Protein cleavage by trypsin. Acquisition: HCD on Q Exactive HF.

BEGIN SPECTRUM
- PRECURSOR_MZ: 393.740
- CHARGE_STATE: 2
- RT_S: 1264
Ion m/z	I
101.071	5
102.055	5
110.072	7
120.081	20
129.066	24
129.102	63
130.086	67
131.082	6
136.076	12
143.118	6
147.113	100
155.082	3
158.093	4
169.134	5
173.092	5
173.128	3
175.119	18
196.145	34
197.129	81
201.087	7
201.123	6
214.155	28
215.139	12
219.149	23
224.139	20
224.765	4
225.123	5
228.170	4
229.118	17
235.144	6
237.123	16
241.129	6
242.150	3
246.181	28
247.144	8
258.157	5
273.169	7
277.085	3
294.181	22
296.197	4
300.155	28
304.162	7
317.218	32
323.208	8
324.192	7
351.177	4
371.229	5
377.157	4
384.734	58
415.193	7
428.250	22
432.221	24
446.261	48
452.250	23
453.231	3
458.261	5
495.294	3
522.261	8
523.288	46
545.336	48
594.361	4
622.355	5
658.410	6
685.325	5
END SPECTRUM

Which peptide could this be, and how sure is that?
QIVEAVK 99%

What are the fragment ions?
101.071 -> a1; 102.055 -> Imm-E; 129.102 -> y1-H2O; 130.086 -> y1-NH3; 147.113 -> y1; 173.092 -> int EA-CO; 201.087 -> int EA; 201.123 -> int VE-CO; 214.155 -> a2; 224.139 -> b2-H2O; 225.123 -> b2-NH3; 228.170 -> y2-H2O; 229.118 -> int VE; 242.150 -> b2; 246.181 -> y2; 273.169 -> y5++; 300.155 -> int VEA; 317.218 -> y3; 323.208 -> b3-H2O; 324.192 -> b3-NH3; 384.734 -> precursor-H2O++; 428.250 -> y4-H2O; 446.261 -> y4; 452.250 -> b4-H2O; 453.231 -> b4-NH3; 523.288 -> b5-H2O; 622.355 -> b6-H2O; 658.410 -> y6

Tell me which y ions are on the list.
y1, y2, y3, y4, y5 and y6.

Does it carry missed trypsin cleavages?
No, none.